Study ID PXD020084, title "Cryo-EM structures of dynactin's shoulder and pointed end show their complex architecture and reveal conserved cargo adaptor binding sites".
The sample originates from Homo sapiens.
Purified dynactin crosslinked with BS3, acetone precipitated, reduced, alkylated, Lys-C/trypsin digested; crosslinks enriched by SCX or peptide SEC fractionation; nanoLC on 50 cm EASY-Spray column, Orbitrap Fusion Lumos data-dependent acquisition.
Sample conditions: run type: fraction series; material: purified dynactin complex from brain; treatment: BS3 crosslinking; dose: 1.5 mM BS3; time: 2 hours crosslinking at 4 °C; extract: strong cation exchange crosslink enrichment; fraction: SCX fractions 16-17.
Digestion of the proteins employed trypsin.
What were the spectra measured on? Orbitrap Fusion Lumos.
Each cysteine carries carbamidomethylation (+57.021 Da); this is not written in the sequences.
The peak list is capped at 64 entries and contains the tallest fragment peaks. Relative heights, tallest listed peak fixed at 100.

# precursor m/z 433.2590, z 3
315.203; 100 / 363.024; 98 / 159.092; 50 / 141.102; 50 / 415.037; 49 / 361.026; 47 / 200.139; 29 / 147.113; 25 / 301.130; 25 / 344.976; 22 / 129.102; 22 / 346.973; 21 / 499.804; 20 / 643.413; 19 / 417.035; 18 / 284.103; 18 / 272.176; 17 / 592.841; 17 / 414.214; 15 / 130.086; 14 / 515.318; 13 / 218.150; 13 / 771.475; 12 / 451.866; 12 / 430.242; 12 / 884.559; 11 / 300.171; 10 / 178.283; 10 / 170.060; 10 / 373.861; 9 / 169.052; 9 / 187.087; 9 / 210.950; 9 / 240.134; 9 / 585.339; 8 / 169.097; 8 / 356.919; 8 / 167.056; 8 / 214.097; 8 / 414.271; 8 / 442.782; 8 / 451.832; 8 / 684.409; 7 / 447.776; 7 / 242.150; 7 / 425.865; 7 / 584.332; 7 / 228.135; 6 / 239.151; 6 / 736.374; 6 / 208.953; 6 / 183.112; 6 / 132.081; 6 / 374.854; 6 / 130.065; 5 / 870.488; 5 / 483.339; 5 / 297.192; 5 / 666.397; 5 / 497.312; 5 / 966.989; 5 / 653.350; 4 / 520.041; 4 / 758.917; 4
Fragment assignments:
y1-H2O: 129.102
y1-NH3: 130.086
y1: 147.113
immonium W: 159.092
y2-H2O: 200.139
y2: 218.150
a2: 272.176
y3-H2O: 297.192
b2: 300.171
y3: 315.203
b3: 414.214
y4: 414.271
y8++: 442.782
y5-H2O: 497.312
y9++: 499.804
y5: 515.318
y10-NH3++: 584.332
y10++: 592.841
y6: 643.413
y7: 771.475
y8: 884.559
Rank 1: LWNLQKTVPAK (prob. 0.99)
PTMs: none
Elemental formula: C61H100N16O15
Calculated mass: 1296.7554 Da
Matched intensity: 42%
Taxon: Homo sapiens
Order not fixed by the main ion series: none